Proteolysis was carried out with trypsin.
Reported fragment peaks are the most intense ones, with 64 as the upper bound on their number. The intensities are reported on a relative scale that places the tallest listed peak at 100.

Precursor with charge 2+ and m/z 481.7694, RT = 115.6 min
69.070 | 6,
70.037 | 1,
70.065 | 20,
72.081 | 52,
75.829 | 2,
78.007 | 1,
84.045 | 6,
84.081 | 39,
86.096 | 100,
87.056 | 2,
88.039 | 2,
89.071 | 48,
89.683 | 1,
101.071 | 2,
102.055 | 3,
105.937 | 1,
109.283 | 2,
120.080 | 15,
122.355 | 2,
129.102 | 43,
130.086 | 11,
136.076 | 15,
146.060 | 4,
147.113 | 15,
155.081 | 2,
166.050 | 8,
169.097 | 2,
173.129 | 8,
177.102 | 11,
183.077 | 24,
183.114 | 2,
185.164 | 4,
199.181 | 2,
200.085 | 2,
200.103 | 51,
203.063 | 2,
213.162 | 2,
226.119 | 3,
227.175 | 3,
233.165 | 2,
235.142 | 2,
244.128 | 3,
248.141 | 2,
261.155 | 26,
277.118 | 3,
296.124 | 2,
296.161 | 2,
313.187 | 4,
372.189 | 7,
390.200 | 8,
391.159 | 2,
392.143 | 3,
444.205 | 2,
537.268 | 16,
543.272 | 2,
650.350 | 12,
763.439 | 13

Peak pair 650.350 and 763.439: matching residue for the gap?
The peaks are 113.089 apart, matching leucine or isoleucine (L/I) with residue mass 113.084.

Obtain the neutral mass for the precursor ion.
961.524 Da, from (m/z − 1.00728) × 2.

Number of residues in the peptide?
8 residues in total.

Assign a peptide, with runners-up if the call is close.
AQLLFENK
Probability: 99%

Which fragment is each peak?
147.113,y1
261.155,y2
390.200,y3
537.268,y4
650.350,y5
763.439,y6
200.103,b2
313.187,b3
129.102,y1-H2O
130.086,y1-NH3
244.128,y2-NH3
372.189,y3-H2O
183.077,b2-NH3
296.161,b3-NH3
199.181,int LL-CO
227.175,int LL
277.118,int FE
391.159,int FEN
84.045,immonium E-H2O
84.081,immonium K-NH3
86.096,immonium L/I
87.056,immonium N
101.071,immonium Q
102.055,immonium E
120.080,immonium F

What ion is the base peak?
That's immonium L/I at m/z 86.096, in other words the immonium ion of leucine or isoleucine.